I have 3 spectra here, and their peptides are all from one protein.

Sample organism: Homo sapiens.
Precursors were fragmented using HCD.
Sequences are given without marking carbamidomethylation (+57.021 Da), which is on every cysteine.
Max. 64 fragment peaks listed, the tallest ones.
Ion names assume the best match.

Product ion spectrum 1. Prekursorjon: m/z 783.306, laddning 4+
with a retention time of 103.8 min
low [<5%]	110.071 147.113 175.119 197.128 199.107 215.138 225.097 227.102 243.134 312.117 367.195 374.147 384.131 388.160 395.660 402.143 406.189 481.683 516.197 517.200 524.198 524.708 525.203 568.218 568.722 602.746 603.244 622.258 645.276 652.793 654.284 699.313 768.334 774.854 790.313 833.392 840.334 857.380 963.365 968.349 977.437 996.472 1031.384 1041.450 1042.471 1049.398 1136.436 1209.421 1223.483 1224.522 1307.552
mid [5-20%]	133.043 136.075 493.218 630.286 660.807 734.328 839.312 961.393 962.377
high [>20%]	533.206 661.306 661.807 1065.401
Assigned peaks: 110.071: H immonium; 133.043: C(cam) immonium; 136.075: Y immonium; 175.119: y1; 225.097: b2; 388.160: b3; 395.660: b6²⁺; 402.143: internal SCPG; 406.189: y3; 481.683: b8²⁺; 493.218: y4; 516.197: b9-H2O²⁺; 517.200: b4; 524.198: y9-H2O²⁺; 525.203: b9²⁺; 533.206: y9²⁺; 568.722: y10²⁺; 603.244: y11-H2O²⁺; 622.258: y5; 630.286: b5; 790.313: b6; 839.312: y7; 961.393: y18²⁺; 962.377: b8; 968.349: y8; 1031.384: b9-H2O; 1049.398: b9; 1065.401: y9; 1136.436: y10; 1209.421: b10; 1223.483: y11
Match: SHYELCGDSCPGSCPSLSAPEGCESACR
Confidence: 0.99
Next best: nothing close

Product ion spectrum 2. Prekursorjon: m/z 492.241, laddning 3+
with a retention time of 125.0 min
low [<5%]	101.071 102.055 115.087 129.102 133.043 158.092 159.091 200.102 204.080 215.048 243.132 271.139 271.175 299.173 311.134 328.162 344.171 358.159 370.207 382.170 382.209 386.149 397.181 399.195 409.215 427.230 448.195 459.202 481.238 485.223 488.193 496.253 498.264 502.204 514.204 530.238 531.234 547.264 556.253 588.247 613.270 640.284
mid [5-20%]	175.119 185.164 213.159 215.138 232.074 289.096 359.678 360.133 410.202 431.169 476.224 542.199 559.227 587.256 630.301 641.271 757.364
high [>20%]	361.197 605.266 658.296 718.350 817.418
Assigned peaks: 101.071: Q immonium; 102.055: E immonium; 133.043: C(cam) immonium; 158.092: y1-NH3; 159.091: W immonium; 175.119: y1; 185.164: internal VI-CO; 200.102: internal QA; 204.080: a2; 213.159: internal VI; 215.138: internal IE-CO; 232.074: b2; 243.132: internal IE; 271.139: internal QAA; 289.096: internal CQ; 299.173: internal AAGV; 328.162: internal QAAG; 344.171: y2-NH3; 358.159: internal IED; 359.678: y5²⁺; 360.133: b3; 361.197: y2; 409.215: y6²⁺; 431.169: b4; 459.202: y3-NH3; 476.224: y3; 502.204: b5; 531.234: a6; 542.199: b6-NH3; 559.227: b6; 587.256: y4-H2O; 605.266: y4; 630.301: a7; 640.284: b7-H2O; 641.271: b7-NH3; 658.296: b7; 718.350: y5; 757.364: b8; 817.418: y6
Match: ACQAAGVVIEDWR
Confidence: 0.99
Next best: nothing close

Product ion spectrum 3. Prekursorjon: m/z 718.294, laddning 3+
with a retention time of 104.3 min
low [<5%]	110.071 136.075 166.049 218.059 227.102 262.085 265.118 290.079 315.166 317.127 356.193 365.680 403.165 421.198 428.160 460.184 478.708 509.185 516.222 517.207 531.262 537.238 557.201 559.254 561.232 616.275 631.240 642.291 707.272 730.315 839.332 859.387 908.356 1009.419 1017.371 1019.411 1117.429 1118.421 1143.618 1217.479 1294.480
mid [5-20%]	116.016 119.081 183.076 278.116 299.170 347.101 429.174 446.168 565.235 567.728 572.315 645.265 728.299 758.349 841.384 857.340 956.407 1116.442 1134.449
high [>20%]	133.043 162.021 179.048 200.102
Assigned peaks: 110.071: H immonium; 133.043: C(cam) immonium; 136.075: Y immonium; 179.048: y1; 183.076: b2-NH3; 200.102: b2; 218.059: internal GC; 227.102: internal PE; 262.085: internal TC; 278.116: y2; 290.079: internal CE; 299.170: b3; 317.127: internal VGC; 347.101: internal GCE; 356.193: b4; 403.165: internal CEI; 446.168: y7-NH3²⁺; 460.184: internal GCEI; 516.222: b5; 517.207: internal SHYE; 565.235: internal PENSH; 567.728: y9²⁺; 645.265: b6; 728.299: internal PENSHY; 758.349: b7; 841.384: b8-H2O; 859.387: b8; 908.356: y7; 1116.442: y9-H2O; 1117.429: y9-NH3; 1134.449: y9; 1294.480: y10
Match: AQVGCEITCPENSHYEVC
Confidence: 0.99
Next best: nothing close

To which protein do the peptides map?
IgGFc-binding protein (FCGBP, Q9Y6R7).